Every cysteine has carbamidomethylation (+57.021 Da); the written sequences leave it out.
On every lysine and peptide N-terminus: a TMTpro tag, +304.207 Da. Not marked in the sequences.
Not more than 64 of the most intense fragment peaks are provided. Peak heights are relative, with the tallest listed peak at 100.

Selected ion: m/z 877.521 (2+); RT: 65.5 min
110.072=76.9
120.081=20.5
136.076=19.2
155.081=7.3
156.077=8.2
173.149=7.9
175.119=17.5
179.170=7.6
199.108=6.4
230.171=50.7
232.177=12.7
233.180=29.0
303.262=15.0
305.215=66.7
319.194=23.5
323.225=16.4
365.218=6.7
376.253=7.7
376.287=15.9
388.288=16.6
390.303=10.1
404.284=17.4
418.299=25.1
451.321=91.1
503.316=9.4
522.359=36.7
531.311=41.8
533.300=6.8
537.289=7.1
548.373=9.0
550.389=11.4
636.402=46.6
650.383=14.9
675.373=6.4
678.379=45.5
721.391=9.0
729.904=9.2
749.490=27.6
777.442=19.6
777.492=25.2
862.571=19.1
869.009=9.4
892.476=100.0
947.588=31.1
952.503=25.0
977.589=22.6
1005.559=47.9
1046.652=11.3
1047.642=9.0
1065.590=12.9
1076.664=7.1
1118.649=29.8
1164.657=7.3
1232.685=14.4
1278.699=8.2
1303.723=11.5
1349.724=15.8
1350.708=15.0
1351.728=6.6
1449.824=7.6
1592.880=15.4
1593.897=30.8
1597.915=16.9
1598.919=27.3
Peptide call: PEFVDIINAK
Conf.: 99%
Modified residues: only the fixed ones
Elemental formula: C69[13C]14H134N14[15N]4O22
Calculated mass: 1753.0271 Da
Share of listed intensity explained: 49%
Bond coverage: 8 of 9
Protein: Triosephosphate isomerase (TPI1, P60174)
Location: 239-248
Protein's organism: Homo sapiens
Precursor neutral mass: 1753.027 Da
Fragment ions:
b5: 892.48
y1: 451.32
tag ion: 305.22
b6: 1005.56
y3: 636.40
b3: 678.38
b2: 531.31
y2: 522.36
b7: 1118.65
y4: 749.49
y6: 977.59
imm(F): 120.08
b4: 777.44
y5: 862.57
a3: 650.38
b8: 1232.69
b9: 1303.72
a2: 503.32
p-NH3(2+): 869.01
y7: 1076.66

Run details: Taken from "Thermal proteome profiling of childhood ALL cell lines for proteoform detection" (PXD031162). Organism(s): Homo sapiens. Experimental condition: material: cells; health: childhood B cell precursor acute lymphoblastic leukemia; extract: soluble protein after heat treatment; fraction: 55. Enzyme: trypsin. Fragmentation was carried out by HCD, with Q Exactive HF as the instrument.